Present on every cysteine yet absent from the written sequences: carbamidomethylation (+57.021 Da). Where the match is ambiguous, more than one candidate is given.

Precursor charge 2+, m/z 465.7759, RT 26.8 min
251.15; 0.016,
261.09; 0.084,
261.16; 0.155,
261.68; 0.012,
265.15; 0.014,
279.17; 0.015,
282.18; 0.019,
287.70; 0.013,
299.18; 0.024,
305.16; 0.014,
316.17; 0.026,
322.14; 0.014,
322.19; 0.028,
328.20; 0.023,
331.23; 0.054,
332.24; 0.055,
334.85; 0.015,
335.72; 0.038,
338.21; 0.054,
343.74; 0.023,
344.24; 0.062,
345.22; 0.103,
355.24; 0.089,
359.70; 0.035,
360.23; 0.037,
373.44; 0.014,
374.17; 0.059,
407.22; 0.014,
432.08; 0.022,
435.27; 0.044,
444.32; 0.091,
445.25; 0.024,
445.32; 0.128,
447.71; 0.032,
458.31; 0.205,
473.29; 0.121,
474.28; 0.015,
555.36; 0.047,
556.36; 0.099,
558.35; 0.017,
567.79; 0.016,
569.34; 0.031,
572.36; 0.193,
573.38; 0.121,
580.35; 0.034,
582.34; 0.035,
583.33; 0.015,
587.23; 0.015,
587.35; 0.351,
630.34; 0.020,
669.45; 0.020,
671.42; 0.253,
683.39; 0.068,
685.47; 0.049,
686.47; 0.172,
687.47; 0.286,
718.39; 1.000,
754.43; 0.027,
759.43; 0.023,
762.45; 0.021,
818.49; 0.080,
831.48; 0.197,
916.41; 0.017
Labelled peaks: 345.22 = y(3), 458.31 = y(4), 587.35 = y(5), 718.39 = y(6), 359.70 = y(6)++, 831.48 = y(7), 328.20 = y(3)-NH3, 569.34 = y(5)-H2O, 374.17 = int(LME)
Call: VLMELIGR, 99%
Elemental formula: C41H75N11O11S
Monoisotopic mass: 929.5368 Da
Cleavages seen: 5 of 7
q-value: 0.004
From protein: Flagellar assembly protein FliH (MXAN_2441, Q1D9L2)
Residues: 164-171
Organism: Myxococcus xanthus
Residues the ladder does not order: I6-R8

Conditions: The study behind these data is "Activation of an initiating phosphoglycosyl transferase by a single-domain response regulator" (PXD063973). Sampled organism(s): Myxococcus xanthus DK 1622. Conditions of this sample: strain: DK1622 background; material: cells. Cleavage enzyme: trypsin. The mass spectrometer used was Orbitrap Exploris 480, with HCD as the fragmentation method.